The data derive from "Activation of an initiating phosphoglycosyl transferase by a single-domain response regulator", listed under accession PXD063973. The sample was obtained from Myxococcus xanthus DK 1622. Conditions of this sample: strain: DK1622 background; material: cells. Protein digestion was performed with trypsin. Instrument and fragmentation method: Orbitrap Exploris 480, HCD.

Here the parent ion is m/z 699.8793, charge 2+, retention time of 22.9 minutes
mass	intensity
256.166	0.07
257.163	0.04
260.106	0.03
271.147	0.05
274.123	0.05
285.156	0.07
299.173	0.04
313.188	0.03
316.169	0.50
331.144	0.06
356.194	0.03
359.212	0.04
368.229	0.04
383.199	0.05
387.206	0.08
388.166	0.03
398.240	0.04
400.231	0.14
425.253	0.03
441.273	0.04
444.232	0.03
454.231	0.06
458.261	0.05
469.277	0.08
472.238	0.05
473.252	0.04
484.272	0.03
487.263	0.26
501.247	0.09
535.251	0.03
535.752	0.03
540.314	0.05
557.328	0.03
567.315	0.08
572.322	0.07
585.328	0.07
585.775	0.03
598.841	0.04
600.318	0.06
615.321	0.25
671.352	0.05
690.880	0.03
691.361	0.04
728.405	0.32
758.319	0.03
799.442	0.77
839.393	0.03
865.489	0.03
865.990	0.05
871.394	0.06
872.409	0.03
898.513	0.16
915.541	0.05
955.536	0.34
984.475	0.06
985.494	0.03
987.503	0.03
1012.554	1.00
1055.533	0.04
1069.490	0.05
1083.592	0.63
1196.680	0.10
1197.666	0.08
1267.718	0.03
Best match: MALAGGVALQSPQR, low, 50%; alternatively MALAGGVAIQSPQR, low, 50%
I/L variants: identical fragment masses.
Measured neutral mass: 1397.744 Da
Peak identities under the best match: 400.23 y3+, 487.26 y4+, 615.32 y5+, 728.41 y6+, 799.44 y7+, 898.51 y8+, 955.54 y9+, 1012.55 y10+, 1083.59 y11+, 1196.68 y12+, 598.84 y12++, 1267.72 y13+, 316.17 b3+, 387.21 b4+, 444.23 b5+, 501.25 b6+, 600.32 b7+, 671.35 b8+, 359.21 a4+, 473.25 a6+, 572.32 a7+, 690.88 precursor-H2O++, 691.36 precursor-NH3++, 256.17 int(ALA), 285.16 int(AGGV), 299.17 int(LAGG), 313.19 int(ALQ)